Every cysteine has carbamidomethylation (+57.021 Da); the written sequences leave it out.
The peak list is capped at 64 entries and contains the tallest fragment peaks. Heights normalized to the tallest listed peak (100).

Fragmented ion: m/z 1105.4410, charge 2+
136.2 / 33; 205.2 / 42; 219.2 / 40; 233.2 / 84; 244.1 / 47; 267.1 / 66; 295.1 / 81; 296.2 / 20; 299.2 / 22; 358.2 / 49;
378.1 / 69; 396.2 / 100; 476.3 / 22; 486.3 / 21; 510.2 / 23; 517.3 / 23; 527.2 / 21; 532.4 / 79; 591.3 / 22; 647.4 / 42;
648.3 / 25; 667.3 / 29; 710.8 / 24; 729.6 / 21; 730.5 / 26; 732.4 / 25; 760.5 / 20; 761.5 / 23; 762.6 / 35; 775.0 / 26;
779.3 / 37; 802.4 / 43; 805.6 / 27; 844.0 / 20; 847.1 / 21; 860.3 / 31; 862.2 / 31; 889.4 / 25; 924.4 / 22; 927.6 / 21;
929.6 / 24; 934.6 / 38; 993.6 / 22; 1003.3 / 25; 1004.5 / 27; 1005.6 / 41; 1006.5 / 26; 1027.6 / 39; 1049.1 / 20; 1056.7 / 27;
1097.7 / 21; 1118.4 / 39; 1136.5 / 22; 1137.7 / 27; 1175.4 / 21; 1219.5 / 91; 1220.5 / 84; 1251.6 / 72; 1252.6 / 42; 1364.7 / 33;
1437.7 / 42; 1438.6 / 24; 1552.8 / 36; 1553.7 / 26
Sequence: YMTMMDSMTNDELDSSNPK
Est. probability: 0.99
Elemental formula: C88H140N22O36S4 | Calculated monoisotopic mass: 2208.8683 Da | Precursor error: -0.4 ppm | Matched intensity: 43% | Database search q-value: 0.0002 | Neutral mass: 2208.867 Da
Peak labels:
ion	m/z
y2	244.1
y3	358.2
y5	532.4
y6	647.4
y7	760.5
y8	889.4
y9	1004.5
y10	1118.4
y11	1219.5
y13	1437.7
y14	1552.8
b2	295.1
b3	396.2
b4	527.2
b7	860.3
b3-H2O	378.1
a2	267.1
y11 isotope	1220.5
y13 isotope	1438.6
y14 isotope	1553.7

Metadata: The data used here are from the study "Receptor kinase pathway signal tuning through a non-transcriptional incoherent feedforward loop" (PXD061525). Taxon: Arabidopsis thaliana. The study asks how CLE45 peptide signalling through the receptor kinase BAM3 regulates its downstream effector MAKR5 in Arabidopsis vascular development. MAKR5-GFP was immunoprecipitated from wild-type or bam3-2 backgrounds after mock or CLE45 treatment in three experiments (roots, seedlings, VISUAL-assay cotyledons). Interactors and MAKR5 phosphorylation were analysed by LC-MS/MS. Sample conditions: treatment: mock; material: seedlings; time: 2 h treatment; extract: anti-GFP immunoprecipitate, MAKR5 gel band 60-100 kDa. The proteins had been digested by trypsin. Instrument: Orbitrap Fusion. The fragment scans are low resolution (about ±0.5 m/z).